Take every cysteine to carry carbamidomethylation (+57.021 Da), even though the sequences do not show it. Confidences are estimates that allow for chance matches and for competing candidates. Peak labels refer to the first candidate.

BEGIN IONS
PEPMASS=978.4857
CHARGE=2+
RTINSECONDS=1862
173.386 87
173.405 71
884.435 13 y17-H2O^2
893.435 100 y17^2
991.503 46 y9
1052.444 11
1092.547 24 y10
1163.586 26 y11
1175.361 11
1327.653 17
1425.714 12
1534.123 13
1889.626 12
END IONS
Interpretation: VAPGASFYATPATASNQFR
Confidence: about even
Could also be: n/a

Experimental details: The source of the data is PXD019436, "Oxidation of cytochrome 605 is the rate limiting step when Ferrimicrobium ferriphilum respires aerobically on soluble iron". The sample was prepared from Ferrimicrobium acidiphilum DSM 19497. Sample conditions: run type: fraction series; strain: DSM 19497; material: cells; fraction: basic reverse phase fraction 11. The proteins underwent trypsin digestion. Fragmentation: HCD; instrument: Orbitrap Fusion.